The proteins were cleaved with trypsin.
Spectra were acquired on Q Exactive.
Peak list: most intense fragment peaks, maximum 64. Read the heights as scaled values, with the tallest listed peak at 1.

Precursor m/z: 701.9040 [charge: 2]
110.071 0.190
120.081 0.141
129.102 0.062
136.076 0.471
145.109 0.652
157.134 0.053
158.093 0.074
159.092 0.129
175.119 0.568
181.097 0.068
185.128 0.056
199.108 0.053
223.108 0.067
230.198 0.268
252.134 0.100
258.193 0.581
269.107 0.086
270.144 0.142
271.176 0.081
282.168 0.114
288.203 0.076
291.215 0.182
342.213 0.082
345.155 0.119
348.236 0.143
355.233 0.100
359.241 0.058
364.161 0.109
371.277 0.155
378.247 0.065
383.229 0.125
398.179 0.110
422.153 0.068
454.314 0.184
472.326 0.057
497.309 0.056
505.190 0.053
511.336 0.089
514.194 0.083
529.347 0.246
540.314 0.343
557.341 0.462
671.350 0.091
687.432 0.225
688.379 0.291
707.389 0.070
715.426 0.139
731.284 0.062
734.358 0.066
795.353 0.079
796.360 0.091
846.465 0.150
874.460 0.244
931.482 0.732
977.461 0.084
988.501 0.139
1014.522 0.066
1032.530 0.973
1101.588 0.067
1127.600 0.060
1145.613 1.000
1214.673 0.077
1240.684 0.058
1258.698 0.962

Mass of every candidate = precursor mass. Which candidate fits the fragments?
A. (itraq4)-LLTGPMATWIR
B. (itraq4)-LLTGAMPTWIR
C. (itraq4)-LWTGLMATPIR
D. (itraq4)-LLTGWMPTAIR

D - (itraq4)-LLTGWMPTAIR.

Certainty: secure
Matched peaks:
- 145.109: tag ion
- 157.134: int AI-CO
- 158.093: y1-NH3
- 159.092: imm. W
- 175.119: y1
- 181.097: int PT-H2O
- 185.128: int AI
- 199.108: int PT
- 230.198: a1
- 252.134: int PTA-H2O
- 258.193: b1
- 270.144: int PTA
- 271.176: y2-NH3
- 288.203: y2
- 342.213: y3-NH3
- 345.155: int TGW
- 359.241: y3
- 371.277: b2
- 383.229: int PTAI
- 454.314: b3-H2O
- 472.326: b3
- 511.336: b4-H2O
- 529.347: b4
- 540.314: y5-NH3
- 557.341: y5
- 671.350: y6-NH3
- 687.432: a5
- 688.379: y6
- 715.426: b5
- 846.465: b6
- 874.460: y7
- 931.482: y8
- 1014.522: y9-H2O
- 1032.530: y9
- 1127.600: y10-H2O
- 1145.613: y10